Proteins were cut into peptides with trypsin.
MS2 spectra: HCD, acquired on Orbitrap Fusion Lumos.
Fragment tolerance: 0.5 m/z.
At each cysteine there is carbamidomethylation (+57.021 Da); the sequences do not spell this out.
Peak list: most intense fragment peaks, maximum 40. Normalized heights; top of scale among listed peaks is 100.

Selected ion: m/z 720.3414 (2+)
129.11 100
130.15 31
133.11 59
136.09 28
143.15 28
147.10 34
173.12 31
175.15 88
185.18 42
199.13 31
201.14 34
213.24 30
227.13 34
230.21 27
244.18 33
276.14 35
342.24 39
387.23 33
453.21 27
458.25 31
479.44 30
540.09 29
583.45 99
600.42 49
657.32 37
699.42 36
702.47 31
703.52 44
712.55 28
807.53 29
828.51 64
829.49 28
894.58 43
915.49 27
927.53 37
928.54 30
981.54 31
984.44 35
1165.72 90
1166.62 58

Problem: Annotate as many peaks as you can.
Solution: y1 +R (175.15) | y3 +PD (387.23) | y4 +A (458.25) | y6 +AA (600.42) | y7 +V (699.42) | y8 +E (828.51) | y9 +V (927.53) | b2 +GD (173.12) | y8 M+1 (829.49)

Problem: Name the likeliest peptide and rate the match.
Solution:
  GDNPEVEVAAAPDR [confident, 99%]

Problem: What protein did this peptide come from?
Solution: PLAT domain-containing protein (A0A913XSV4), residues 1384 to 1397; number of other genes with the same peptide: 1.

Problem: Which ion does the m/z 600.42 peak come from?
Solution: The ion observed at m/z 600.42 is y6. It represents the last 6 residues (AAAPDR), charge 1+.